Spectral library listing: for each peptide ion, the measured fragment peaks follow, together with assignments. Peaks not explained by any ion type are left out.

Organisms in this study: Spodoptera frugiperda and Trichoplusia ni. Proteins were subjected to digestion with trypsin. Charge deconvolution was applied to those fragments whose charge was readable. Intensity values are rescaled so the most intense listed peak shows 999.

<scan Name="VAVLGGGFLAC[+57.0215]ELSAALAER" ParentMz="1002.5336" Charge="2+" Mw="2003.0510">
<mz>120.081 143.118 171.113 175.119 185.128 185.165 201.123 213.159 215.140 228.134 243.134 270.180 284.196 285.158 304.161 319.139 327.204 341.218 375.200 488.283 559.313 630.356 717.395 830.475 959.510 1119.540 1190.582 1303.662 1450.738 1507.762 1564.783 1621.799 1734.878</mz>
<intensity>418 129 778 517 45 52 44 100 53 148 96 622 59 79 110 90 46 151 120 92 115 137 212 245 124 639 999 554 187 129 346 824 209</intensity>
<ion>"F immonium" "a2" "b2" "y1" "int(LA)" "int(VL-CO)" "int(LS)" "int(VL)" "int(EL-CO)" "int(LGG)" "int(EL)" "b3" "int(AVL)" "int(LGGG)" "y2" "int(GGGF)" "int(VLGG)" "int(AVLG)" "y3" "y4" "y5" "y6" "y7" "y8" "y9" "y10" "y11" "y12" "y13" "y14" "y15" "y16" "y17"</ion>
</scan>
Estimated probability: 0.99